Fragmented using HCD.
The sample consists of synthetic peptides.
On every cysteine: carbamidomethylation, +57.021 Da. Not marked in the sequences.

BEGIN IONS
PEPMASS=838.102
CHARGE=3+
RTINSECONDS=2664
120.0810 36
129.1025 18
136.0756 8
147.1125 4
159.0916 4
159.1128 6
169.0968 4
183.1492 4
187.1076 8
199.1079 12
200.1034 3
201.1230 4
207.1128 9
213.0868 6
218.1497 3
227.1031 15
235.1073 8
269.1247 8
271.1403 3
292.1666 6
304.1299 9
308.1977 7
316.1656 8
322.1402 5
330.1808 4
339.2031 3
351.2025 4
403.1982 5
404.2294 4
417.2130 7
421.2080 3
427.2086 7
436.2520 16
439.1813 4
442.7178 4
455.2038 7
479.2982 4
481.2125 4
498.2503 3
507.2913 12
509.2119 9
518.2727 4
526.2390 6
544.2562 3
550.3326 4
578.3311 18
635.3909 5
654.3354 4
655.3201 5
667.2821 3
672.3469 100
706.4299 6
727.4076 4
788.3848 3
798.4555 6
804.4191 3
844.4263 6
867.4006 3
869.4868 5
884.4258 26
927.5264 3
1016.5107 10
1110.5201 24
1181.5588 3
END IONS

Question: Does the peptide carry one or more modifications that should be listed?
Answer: No, none.

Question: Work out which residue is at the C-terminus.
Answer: Lysine, written K.

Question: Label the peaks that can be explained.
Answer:
m/z 147.1125: y1
m/z 218.1497: y2
m/z 404.2294: y3
m/z 518.2727: y4
m/z 672.3469: y6
m/z 884.4258: y8
m/z 442.7178: y8(2+)
m/z 1110.5201: y10
m/z 1181.5588: y11
m/z 844.4263: y16(2+)
m/z 187.1076: b2
m/z 421.2080: b4
m/z 129.1025: y1-18
m/z 201.1230: y2-17
m/z 655.3201: y6-17
m/z 867.4006: y8-17
m/z 169.0968: b2-18
m/z 316.1656: b3-18
m/z 403.1982: b4-18
m/z 159.1128: a2
m/z 199.1079: internal-PE-28
m/z 200.1034: internal-QA
m/z 207.1128: internal-SF-28
m/z 213.0868: internal-PD
m/z 227.1031: internal-PE
m/z 235.1073: internal-SF
m/z 269.1247: internal-PGN
m/z 271.1403: internal-QAA
m/z 292.1666: internal-YK
m/z 304.1299: internal-SFS-18
m/z 308.1977: internal-PPI
m/z 322.1402: internal-SFS
m/z 339.2031: internal-PIQ
m/z 436.2520: internal-PPIQ
m/z 439.1813: internal-PEPD
m/z 455.2038: internal-PGNW
m/z 507.2913: internal-PPIQA
m/z 526.2390: internal-PGNWA
m/z 578.3311: internal-PPIQAA
m/z 667.2821: internal-PDPGNW
m/z 120.0810: imm F
m/z 136.0756: imm Y
m/z 159.0916: imm W

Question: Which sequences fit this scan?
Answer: VSFSLYKPPIQAAPEPDPGNWAK
Chance of being right: 0.99
Runners-up: none

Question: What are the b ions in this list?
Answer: b2 and b4.

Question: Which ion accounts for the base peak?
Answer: The ion observed at m/z 672.3469 is y6. It represents the last 6 residues (PGNWAK), charge 1+.

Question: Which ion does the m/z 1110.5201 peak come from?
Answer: The peak at m/z 1110.5201 belongs to y10, i.e. the last 10 residues (PEPDPGNWAK), charge 1+.